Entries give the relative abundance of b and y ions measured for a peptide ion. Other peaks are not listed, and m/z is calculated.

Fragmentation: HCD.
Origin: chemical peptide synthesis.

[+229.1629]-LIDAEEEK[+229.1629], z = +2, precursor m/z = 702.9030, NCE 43
1062.5516=60 [y7], 1029.5302=40 [b7], 949.4676=80 [y6], 900.4876=90 [b6], 834.4406=140 [y5], 771.4450=170 [b5],
763.4035=30 [y4], 642.4024=160 [b4], 634.3609=110 [y3], 571.3653=859 [b3], 505.3183=190 [y2], 456.3383=240 [b2],
376.2757=450 [y1], 343.2543=999 [b1]

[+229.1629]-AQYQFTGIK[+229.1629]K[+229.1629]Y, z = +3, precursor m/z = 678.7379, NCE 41
1605.9404=60 [y9], 1442.8772=80 [y8], 1314.8186=150 [y7], 1167.7501=160 [y6], 1138.6094=210 [b8], 1066.7025=310 [y5],
1025.5254=320 [b7], 1009.6810=50 [y4], 968.5039=190 [b6], 896.5970=230 [y3], 867.4562=330 [b5], 803.4739=120 [y9^2],
748.4373=100 [b9^2], 721.9422=70 [y8^2], 720.3878=669 [b4], 657.9129=70 [y7^2], 592.3292=500 [b3], 584.3787=150 [y6^2],
539.3391=350 [y2], 533.8549=140 [y5^2], 505.3441=40 [y4^2], 429.2659=999 [b2], 301.2073=639 [b1], 182.0812=60 [y1]

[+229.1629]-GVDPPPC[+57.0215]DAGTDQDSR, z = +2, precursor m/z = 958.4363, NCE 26
1654.7217=20 [b14], 1415.5856=669 [y13], 1411.6361=20 [b12], 1318.5328=10 [y12], 1221.4801=20 [y11], 1067.5029=40 [b8],
849.3697=80 [y8], 708.2964=30 [y13^2], 598.3398=10 [b4], 505.2365=50 [y4], 501.2870=999 [b3], 386.2601=20 [b2],
262.1510=70 [y2]

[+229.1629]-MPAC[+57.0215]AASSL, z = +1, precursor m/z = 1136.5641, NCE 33
1005.4695=140 [b8], 918.4375=290 [b7], 831.4055=410 [b6], 776.3607=340 [y8], 760.3683=400 [b5], 689.3312=410 [b4],
529.3006=220 [b3], 458.2635=90 [b2], 361.2107=999 [b1]

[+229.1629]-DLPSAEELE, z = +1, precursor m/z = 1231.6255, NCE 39
971.4883=50 [b7], 842.4457=80 [b6], 713.4031=60 [b5], 642.3660=110 [b4], 555.3340=60 [b3], 458.2812=290 [b2],
345.1971=999 [b1], 261.1445=10 [y2]

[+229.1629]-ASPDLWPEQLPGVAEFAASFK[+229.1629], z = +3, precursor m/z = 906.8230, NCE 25
1819.9427=10 [b15], 1619.8630=30 [b13], 1465.8252=20 [y12], 1366.7205=450 [b10], 1352.7412=480 [y11], 1253.6364=130 [b9],
1198.6670=10 [y9], 1125.5778=60 [b8], 1099.5985=190 [y8], 1028.5614=100 [y7], 1003.5329=20 [y16^2], 899.4824=999 [b6],
752.4504=160 [y5], 733.4163=60 [y12^2], 713.4031=160 [b5], 681.4133=240 [y4], 676.8742=410 [y11^2], 610.3762=270 [y3],
600.3190=50 [b4], 523.3442=200 [y2], 388.2393=10 [b2], 376.2757=190 [y1]

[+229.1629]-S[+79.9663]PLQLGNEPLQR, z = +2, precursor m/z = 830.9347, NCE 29
1486.7504=10 [b11], 1264.7008=689 [y11], 1167.6481=30 [y10], 1148.5551=110 [b8], 1054.5640=90 [y9], 1019.5125=30 [b7],
926.5054=160 [y8], 905.4695=30 [b6], 848.4481=90 [b5], 813.4213=270 [y7], 756.3999=40 [y6], 735.3640=140 [b4],
642.3569=70 [y5], 632.8541=30 [y11^2], 607.3054=80 [b3], 513.3143=490 [y4], 397.1686=999 [b1], 303.1775=40 [y2],
175.1190=250 [y1]

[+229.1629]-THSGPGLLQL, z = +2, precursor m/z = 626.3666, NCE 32
992.5726=140 [b8], 879.4886=160 [b7], 766.4045=60 [b6], 640.4028=20 [y6], 612.3303=110 [b4], 560.8193=260 [b9^2],
555.3088=60 [b3], 496.7899=440 [b8^2], 468.2768=100 [b2], 440.2479=999 [b7^2], 383.7059=589 [b6^2], 373.2445=40 [y3],
355.1952=20 [b5^2], 331.2179=20 [b1], 260.1605=120 [y2], 132.1019=10 [y1]

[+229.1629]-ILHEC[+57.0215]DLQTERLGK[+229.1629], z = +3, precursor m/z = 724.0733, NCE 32
1468.7303=60 [b10], 1448.7728=50 [y10], 1173.7153=50 [y8], 997.4974=490 [b6], 932.5726=30 [y6], 914.4828=799 [y13^2],
897.9721=30 [b13^2], 857.9409=589 [y12^2], 812.9194=80 [b11^2], 789.4114=240 [y11^2], 724.8901=240 [y10^2], 722.4398=140 [b4],
644.8748=50 [y9^2], 619.8237=70 [b8^2], 593.3973=110 [b3], 587.3613=999 [y8^2], 555.7944=40 [b7^2], 546.3813=140 [y3],
530.8193=30 [y7^2], 499.2523=140 [b6^2], 456.3383=210 [b2], 433.2972=120 [y2], 376.2757=50 [y1], 351.7448=150 [y4^2],
343.2543=300 [b1]

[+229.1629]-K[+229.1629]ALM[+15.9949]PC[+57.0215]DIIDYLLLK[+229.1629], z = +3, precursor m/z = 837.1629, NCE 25
1591.8967=80 [y11], 1403.7791=30 [b8], 1334.8132=30 [y9], 1219.7864=150 [y8], 1106.7023=270 [y7], 1067.6064=360 [b14^2],
1011.0644=759 [b13^2], 993.6182=410 [y6], 954.5224=849 [b12^2], 918.5847=150 [b4], 897.9803=569 [b11^2], 878.5912=310 [y5],
816.4487=999 [b10^2], 796.4520=150 [y11^2], 771.5493=50 [b3], 758.9352=619 [b9^2], 715.5280=290 [y4], 702.3932=509 [b8^2],
645.8511=480 [b7^2], 602.4438=539 [y3], 588.3377=80 [b6^2], 489.3598=569 [y2], 459.7960=290 [b4^2], 386.2783=40 [b3^2],
376.2757=579 [y1], 329.7362=20 [b2^2]

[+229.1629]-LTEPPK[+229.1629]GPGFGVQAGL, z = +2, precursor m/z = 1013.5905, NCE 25
1683.9268=30 [y15], 1638.9619=20 [b12], 1582.8790=20 [y14], 1453.8364=320 [y13], 1356.7837=30 [y12], 1259.7310=10 [y11],
1181.7294=70 [b7], 1124.7080=90 [b6], 948.0432=290 [b15^2], 919.5325=619 [b14^2], 902.4730=120 [y10], 884.0139=589 [b13^2],
845.4516=100 [y9], 842.4670=30 [y15^2], 819.9846=380 [b12^2], 770.4504=100 [b11^2], 741.9397=160 [b10^2], 727.4219=330 [y13^2],
670.3973=60 [b4], 668.4055=30 [b9^2], 573.3445=999 [b3], 544.3090=10 [y6], 444.3019=130 [b2], 388.2191=50 [y4],
343.2543=210 [b1]